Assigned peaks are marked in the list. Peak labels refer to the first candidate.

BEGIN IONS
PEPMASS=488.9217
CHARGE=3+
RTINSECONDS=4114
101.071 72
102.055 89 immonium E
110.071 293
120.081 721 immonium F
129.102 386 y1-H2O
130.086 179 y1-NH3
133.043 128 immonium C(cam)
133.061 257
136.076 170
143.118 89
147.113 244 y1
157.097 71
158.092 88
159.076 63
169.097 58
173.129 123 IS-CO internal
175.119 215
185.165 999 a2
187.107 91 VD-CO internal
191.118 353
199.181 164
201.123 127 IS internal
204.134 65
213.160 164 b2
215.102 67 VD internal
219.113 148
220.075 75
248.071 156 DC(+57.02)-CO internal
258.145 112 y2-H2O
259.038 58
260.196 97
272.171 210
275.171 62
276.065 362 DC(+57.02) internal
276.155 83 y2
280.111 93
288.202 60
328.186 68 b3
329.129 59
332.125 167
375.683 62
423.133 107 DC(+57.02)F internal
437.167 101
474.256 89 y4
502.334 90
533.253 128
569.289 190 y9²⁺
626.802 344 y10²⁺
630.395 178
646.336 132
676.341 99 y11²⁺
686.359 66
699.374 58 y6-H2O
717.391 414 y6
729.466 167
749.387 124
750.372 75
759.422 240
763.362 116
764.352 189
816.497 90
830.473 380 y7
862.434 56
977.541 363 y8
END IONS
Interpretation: LVDC(+57.02)FISRPTEK
Match confidence: firm, 99%
Modifications: carbamidomethylation on C4 | Monoisotopic mass: 1463.7443 Da | Error: -0.7 ppm | Backbone bonds with an ion: 9 of 11 | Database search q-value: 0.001 | Peptide ends: one end was not made by the enzyme

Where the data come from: Sampled organism(s): Mus musculus. Sample details: genotype: wild type. Peptides were generated by digestion with trypsin. The peptide ions were fragmented by HCD; the mass spectrometer was Q Exactive Plus.